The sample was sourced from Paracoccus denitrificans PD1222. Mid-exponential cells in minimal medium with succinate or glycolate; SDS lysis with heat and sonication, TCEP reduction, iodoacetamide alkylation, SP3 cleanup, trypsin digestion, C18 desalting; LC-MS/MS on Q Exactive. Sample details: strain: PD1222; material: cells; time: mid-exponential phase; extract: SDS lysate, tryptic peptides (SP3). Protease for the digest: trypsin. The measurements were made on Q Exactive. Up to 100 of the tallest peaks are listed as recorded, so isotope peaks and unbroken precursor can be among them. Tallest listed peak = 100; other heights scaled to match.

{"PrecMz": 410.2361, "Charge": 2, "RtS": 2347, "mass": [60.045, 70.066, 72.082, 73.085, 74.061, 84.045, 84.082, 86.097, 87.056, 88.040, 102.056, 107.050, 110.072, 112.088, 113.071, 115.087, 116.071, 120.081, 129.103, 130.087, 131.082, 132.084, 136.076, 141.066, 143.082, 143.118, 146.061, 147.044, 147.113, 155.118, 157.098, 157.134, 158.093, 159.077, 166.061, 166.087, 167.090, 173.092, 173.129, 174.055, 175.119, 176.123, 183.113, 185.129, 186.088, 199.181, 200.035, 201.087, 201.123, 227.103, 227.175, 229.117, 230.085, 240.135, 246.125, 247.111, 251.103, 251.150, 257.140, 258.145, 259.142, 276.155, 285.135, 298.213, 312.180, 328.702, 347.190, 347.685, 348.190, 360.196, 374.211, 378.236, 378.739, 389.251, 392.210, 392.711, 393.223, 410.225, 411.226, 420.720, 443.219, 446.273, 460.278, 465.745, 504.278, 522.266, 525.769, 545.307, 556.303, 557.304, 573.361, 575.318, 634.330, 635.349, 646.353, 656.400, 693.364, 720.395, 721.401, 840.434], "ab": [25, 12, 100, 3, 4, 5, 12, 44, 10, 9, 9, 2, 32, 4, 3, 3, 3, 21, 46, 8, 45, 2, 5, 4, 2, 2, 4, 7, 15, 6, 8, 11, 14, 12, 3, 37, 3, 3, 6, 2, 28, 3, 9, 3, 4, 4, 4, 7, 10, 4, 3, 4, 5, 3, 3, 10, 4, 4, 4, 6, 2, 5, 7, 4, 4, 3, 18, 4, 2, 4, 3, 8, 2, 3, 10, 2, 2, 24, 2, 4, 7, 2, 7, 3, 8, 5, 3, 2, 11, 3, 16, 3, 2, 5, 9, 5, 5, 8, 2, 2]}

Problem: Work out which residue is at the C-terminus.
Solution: That is lysine (K).

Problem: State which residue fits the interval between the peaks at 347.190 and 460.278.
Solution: That is a gap of 113.088, so it matches leucine or isoleucine (L/I) (residue mass 113.084).

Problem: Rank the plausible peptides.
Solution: VM[Oxidation]LIAEK (0.99)

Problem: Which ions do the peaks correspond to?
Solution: 72.082 [V immonium]; 73.085 [V immonium isotope]; 84.045 [E-H2O immonium]; 84.082 [K-NH3 immonium]; 86.097 [L/I immonium]; 102.056 [E immonium]; 129.103 [y1-H2O]; 130.087 [y1-NH3]; 147.113 [y1]; 183.113 [b2-CH4SO]; 247.111 [b2]; 258.145 [y2-H2O]; 276.155 [y2]; 298.213 [int(LIA)]; 347.190 [y3]; 348.190 [y3 isotope]; 360.196 [b3]; 374.211 [int(M[Oxidation]LI)]; 378.236 [prec-CH4SO^2+]; 378.739 [prec-CH4SO^2+ isotope]; 460.278 [y4]; 573.361 [y5]; 656.400 [y6-CH4SO]; 720.395 [y6]; 721.401 [y6 isotope]
Probable co-eluting peptide: SAEVFHLMHR, 3+, precursor 409.54. Ions: 159.077 [b2]; 175.119 [y1]; 312.180 [y2]; 443.219 [y3]; 556.303 [y4]; 693.364 [y5]; 840.434 [y6]